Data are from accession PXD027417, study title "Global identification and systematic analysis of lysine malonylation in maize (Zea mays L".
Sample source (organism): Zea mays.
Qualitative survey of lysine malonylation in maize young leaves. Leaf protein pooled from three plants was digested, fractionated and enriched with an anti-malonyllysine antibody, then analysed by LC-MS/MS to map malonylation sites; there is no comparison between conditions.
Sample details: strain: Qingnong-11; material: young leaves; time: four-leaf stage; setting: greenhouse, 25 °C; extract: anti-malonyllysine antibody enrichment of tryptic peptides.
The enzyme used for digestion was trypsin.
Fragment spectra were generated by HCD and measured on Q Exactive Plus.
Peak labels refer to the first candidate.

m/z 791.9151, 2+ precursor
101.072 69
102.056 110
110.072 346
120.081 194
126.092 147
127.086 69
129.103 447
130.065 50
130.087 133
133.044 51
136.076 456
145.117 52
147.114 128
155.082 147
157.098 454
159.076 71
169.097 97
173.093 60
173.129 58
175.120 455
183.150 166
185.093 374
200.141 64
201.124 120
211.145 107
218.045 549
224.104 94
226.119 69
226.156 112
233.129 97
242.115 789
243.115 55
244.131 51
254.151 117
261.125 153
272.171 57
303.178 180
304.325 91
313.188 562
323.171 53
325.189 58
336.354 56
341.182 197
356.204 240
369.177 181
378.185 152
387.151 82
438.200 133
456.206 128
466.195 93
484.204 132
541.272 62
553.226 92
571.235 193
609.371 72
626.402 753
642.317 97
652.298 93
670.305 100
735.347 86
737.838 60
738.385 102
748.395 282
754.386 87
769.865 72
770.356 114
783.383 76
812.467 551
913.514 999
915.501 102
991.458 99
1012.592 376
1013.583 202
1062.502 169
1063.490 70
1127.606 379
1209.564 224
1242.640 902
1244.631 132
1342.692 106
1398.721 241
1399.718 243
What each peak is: 913.514 -> y8 | 1242.640 -> y11 | 242.115 -> b3 | 626.402 -> y5 | 313.188 -> a4 | 812.467 -> y7 | 175.120 -> y1 | 157.098 -> a2 | 1127.606 -> y10 | 1012.592 -> y9 | 185.093 -> b2 | 748.395 -> y14²⁺ | 1399.718 -> y13 iso1 | 1398.721 -> y13 | 1013.583 -> y9 iso1 | 341.182 -> b4 | 571.235 -> b6 | 369.177 -> internal PGVD | 303.178 -> y2 | 183.150 -> internal PL-CO | 155.082 -> internal PG | 438.200 -> b5-H2O | 484.204 -> internal PGVDD | 456.206 -> b5 | 201.124 -> internal VT | 254.151 -> internal PGV | 102.056 -> imm(E) | 211.145 -> internal PL | 670.305 -> b7 | 642.317 -> a7 | 224.104 -> b3-H2O | 652.298 -> b7-H2O | 553.226 -> b6-H2O | 387.151 -> internal GVDD | 609.371 -> y5-NH3 | 159.076 -> internal TG | 101.072 -> imm(Q) | 127.086 -> internal PG-CO | 173.129 -> internal VT-CO | 243.115 -> b3 iso1 | 323.171 -> b4-H2O
Peptide matches:
* SPGVDDVTGEPLIQR (probable)
Modified residues: none
Formula: C67H111N19O25
Calculated mass: 1581.7999 Da
Precursor error: +10.0 ppm
Share of listed intensity explained: 65%
Observed mass: 1581.816 Da
Residues the ladder does not order: G9-E10, P11-I13